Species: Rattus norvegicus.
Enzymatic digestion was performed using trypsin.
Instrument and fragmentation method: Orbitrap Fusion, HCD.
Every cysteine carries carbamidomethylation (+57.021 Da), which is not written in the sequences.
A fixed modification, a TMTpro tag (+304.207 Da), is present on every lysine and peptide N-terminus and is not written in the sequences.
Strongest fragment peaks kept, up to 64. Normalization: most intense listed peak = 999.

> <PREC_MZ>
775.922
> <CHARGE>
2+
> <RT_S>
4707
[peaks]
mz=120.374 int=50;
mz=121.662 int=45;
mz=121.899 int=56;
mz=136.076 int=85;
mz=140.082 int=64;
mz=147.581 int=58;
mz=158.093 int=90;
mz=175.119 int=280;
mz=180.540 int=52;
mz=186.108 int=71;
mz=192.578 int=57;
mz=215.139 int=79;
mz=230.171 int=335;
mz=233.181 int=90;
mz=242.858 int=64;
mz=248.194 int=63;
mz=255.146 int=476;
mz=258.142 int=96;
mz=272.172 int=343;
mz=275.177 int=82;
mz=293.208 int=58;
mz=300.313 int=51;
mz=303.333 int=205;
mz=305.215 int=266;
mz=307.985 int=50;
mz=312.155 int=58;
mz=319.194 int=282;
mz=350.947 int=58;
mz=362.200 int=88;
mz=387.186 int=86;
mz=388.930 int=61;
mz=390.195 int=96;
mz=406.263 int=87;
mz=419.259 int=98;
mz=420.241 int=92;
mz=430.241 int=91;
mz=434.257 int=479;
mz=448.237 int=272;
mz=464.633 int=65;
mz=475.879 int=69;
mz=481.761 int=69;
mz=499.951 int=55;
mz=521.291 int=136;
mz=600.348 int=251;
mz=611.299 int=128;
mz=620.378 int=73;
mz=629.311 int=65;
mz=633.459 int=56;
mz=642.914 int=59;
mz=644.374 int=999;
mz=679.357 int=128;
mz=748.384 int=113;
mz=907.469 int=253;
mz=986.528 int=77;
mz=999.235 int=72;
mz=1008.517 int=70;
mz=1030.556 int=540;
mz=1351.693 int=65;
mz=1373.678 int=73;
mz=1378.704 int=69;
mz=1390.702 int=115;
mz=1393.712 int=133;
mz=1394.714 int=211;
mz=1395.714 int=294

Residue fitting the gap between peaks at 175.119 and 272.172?
The spacing comes out at 97.053. That corresponds to proline (P), residue mass 97.053.

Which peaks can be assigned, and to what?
{"y6+": 644.374, "y10+": 1030.556, "y2-NH3+": 255.146, "y2+": 272.172, "y1+": 175.119, "intact tag": 305.215, "b6+": 907.469, "b2+": 521.291, "b4+": 679.357, "y4+": 430.241, "y1-NH3+": 158.093, "b1+": 406.263, "internal DGTL": 387.186, "b7+": 1008.517}

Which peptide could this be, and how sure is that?
1) TDGTLDTLGTPR 0.99

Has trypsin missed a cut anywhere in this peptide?
No missed sites.